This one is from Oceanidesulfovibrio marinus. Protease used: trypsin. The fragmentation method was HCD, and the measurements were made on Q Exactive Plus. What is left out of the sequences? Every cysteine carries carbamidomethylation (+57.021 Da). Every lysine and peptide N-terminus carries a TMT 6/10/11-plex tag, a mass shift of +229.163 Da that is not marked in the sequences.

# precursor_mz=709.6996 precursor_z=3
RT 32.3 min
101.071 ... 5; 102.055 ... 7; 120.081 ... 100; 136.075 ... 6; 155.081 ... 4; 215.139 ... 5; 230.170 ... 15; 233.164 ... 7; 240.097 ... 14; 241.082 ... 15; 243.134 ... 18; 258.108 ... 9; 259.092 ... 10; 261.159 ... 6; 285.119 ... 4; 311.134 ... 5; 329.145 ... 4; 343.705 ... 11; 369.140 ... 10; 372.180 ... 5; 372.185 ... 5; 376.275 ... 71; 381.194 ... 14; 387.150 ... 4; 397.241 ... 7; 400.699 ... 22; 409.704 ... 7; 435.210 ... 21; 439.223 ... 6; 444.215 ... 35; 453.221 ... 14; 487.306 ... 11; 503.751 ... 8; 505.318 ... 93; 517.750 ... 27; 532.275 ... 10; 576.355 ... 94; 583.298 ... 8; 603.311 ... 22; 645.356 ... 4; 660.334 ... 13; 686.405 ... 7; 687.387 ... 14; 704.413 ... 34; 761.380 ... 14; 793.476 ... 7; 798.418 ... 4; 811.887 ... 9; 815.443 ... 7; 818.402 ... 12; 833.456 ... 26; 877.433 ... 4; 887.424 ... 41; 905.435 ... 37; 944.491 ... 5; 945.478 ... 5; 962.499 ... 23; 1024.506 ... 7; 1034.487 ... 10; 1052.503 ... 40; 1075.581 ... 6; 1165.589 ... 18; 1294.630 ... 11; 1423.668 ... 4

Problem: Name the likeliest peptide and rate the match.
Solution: ACAAGTGSFLEEQAEK
Confidence in the match: high, 99%
Competing matches: none found

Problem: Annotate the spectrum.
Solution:
101.07  Q immonium
102.06  E immonium
120.08  F immonium
215.14  int. LE-CO
230.17  whole tag
233.16  int. FL-CO
240.10  int. EQ-H2O
241.08  int. EE-H2O
243.13  int. LE
258.11  int. EQ
259.09  int. EE
261.16  int. FL
311.13  int. EQA-H2O
329.15  int. EQA
343.71  y4-H2O(2+)
369.14  int. EEQ-H2O
376.28  y1
387.15  int. EEQ
487.31  y2-H2O
505.32  y2
532.28  b3
576.36  y3
603.31  b4
660.33  b5
686.41  y4-H2O
687.39  y4-NH3
704.41  y4
761.38  b6
815.44  y5-H2O
818.40  b7
833.46  y5
877.43  a8
887.42  b8-H2O
905.44  b8
944.49  y6-H2O
945.48  y6-NH3
962.50  y6
1024.51  a9
1034.49  b9-H2O
1052.50  b9
1075.58  y7
1165.59  b10
1294.63  b11
1423.67  b12